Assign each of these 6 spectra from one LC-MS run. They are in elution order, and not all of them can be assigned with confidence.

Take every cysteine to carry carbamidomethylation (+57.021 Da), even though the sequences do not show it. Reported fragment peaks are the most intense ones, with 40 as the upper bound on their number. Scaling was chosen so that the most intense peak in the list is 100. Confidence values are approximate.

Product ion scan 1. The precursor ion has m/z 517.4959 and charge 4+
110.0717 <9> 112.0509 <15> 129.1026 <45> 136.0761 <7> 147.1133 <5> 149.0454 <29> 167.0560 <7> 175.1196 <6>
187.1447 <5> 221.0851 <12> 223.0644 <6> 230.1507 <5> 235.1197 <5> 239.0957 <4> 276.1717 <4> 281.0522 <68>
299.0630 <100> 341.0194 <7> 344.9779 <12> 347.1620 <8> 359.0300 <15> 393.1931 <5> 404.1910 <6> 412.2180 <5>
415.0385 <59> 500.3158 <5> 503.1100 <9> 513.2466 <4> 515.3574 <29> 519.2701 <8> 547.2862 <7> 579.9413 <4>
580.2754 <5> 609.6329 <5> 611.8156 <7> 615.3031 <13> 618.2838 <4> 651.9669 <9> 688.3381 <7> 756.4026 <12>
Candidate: LTDHFKDHKHDYHSMR (0.90)
Interpreted peaks: imm(H) = 110.0717, y(15)+++ = 651.9669, y(5)++ = 347.1620, imm(Y) = 136.0761, y(1) = 175.1196, y(9)+++ = 404.1910, y(13)+++ 13C = 580.2754, y(3) = 393.1931, a(2) = 187.1447, y(13)+++ = 579.9413, y(14)+++ = 618.2838, b(12)+++ = 513.2466

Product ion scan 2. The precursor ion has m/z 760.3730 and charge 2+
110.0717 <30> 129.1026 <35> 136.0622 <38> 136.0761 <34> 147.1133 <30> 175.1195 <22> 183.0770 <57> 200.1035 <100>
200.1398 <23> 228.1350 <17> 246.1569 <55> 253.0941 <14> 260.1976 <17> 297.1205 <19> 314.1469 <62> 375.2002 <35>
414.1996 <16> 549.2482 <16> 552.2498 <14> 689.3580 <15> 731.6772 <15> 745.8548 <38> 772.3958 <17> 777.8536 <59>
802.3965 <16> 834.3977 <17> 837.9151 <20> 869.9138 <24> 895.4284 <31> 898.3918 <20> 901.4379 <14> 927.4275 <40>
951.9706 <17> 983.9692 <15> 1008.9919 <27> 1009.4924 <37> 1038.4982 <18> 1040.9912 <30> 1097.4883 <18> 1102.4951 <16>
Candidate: IDRDGEPDQAYIK (0.90)
Interpreted peaks: y(1)-H2O = 129.1026, imm(Y) = 136.0761, y(1) = 147.1133, b(8) = 898.3918, b(10) = 1097.4883, y(2) = 260.1976, b(10)++ = 549.2482

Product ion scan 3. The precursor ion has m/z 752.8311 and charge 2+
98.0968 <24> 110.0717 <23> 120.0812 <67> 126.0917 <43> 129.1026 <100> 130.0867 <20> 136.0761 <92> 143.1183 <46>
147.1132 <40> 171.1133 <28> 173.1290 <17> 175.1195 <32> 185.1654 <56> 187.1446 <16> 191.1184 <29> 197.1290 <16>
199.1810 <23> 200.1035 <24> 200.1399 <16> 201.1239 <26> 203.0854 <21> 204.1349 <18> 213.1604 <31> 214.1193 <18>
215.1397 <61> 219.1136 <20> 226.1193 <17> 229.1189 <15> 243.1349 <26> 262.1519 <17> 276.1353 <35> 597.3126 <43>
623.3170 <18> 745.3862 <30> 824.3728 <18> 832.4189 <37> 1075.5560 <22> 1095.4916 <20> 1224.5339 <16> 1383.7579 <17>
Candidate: AFGVM(+15.99)DEAAGMAYR (0.45) or AFGVMDEAAGM(+15.99)AYR (0.10)
Localization is not certain.
Interpreted peaks (first sequence): imm(Y) = 136.0761, imm(F) = 120.0812, b(3) = 276.1353, y(1) = 175.1195, a(2) = 191.1184, internal AAG = 200.1035, b(2) = 219.1136

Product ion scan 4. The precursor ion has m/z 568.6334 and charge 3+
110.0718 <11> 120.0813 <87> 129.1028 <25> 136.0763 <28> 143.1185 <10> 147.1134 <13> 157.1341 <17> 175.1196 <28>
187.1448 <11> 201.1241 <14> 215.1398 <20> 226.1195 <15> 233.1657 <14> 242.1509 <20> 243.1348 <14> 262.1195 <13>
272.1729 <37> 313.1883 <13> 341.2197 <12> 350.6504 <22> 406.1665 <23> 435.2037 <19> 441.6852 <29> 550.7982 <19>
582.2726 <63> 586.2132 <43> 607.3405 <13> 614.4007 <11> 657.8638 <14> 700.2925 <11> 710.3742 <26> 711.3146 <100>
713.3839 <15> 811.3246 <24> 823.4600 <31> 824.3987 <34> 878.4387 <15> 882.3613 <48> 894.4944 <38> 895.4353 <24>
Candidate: FNQTIYDAHVNLLR (0.80) or FNQTLYDAHVNLLR (0.10)
The I/L forms fit the peaks equally well.
Interpreted peaks (first sequence): imm(F) = 120.0813, imm(Y) = 136.0763, y(1) = 175.1196, y(9)++ = 550.7982, y(12)-NH3++ = 713.3839, y(11)++ = 657.8638, y(10)++ = 607.3405, b(2) = 262.1195, internal NLL = 341.2197, imm(H) = 110.0718, y(5) = 614.4007
Looks chimeric with: AGIALTDTFVK (2+, m/z 568.32): y(1) = 147.1134, b(3) = 242.1509, b(4) = 313.1883, y(6) = 710.3742, y(7) = 823.4600, y(8) = 894.4944

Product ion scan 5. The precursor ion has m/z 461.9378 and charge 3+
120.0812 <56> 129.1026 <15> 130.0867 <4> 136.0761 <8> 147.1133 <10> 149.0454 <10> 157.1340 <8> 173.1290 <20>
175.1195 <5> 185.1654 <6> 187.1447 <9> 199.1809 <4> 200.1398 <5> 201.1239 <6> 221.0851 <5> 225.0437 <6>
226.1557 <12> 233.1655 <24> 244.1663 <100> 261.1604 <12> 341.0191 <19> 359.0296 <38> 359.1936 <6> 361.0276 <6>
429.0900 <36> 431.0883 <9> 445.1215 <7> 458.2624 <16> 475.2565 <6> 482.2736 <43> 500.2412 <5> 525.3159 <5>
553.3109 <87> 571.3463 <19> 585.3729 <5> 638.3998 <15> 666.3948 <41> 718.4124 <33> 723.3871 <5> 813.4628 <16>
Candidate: RIPDAIFIVDPK (0.75) or RLPDAIFIVDPK (0.20)
The I/L forms fit the peaks equally well.
Interpreted peaks (first sequence): y(2) = 244.1663, b(5) = 553.3109, imm(F) = 120.0812, b(4) = 482.2736, b(6) = 666.3948, y(6) = 718.4124, internal IF-CO = 233.1655, y(5) = 571.3463, y(4) = 458.2624, b(7) = 813.4628, y(1)-H2O = 129.1026, a(6) = 638.3998, internal IF = 261.1604, y(2)-H2O = 226.1557, y(1) = 147.1133, y(3) = 359.1936, internal FIVD = 475.2565, b(3)-H2O++ = 175.1195, a(5) = 525.3159, y(1)-NH3 = 130.0867

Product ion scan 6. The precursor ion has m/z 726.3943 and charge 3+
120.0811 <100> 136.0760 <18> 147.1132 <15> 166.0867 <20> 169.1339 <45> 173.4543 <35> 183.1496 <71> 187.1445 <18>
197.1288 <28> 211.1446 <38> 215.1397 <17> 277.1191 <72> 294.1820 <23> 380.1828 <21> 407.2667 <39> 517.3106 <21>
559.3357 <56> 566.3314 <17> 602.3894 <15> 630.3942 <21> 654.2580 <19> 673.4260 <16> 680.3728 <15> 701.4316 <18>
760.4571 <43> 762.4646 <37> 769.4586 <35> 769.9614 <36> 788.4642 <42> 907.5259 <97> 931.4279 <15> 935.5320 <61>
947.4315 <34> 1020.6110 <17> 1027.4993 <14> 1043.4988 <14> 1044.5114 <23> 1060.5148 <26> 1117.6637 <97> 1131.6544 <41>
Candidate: GSM(+15.99)FNTPPVLPIFSALQTLK (0.90)
Interpreted peaks: imm(F) = 120.0811, y(8) = 907.5259, y(10) = 1117.6637, internal LP-CO = 183.1496, y(10)++ = 559.3357, internal PV-CO = 169.1339, y(7) = 760.4571, internal PPVL = 407.2667, internal LP = 211.1446, y(14)++ = 762.4646, b(9) = 947.4315, internal PV = 197.1288, b(10) = 1060.5148, internal PPV = 294.1820, b(6) = 654.2580, internal TL-CO = 187.1445, internal TL = 215.1397, y(9) = 1020.6110, y(6) = 673.4260, y(1) = 147.1132, y(5) = 602.3894, b(10)-NH3 = 1043.4988

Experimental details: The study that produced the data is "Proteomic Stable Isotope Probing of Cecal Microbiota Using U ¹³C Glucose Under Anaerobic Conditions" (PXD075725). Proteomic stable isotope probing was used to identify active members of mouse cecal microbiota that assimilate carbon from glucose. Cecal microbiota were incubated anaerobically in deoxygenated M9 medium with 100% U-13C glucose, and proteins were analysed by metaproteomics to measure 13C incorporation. Experimental condition: organism: mouse cecal microbiota; treatment: 100% U-13C glucose labelling; medium: deoxygenated M9 medium with 0.3 g/L sodium thioglycolate; setting: anaerobic incubation. Protein digestion was performed with trypsin. Measured on Orbitrap Fusion Lumos (HCD).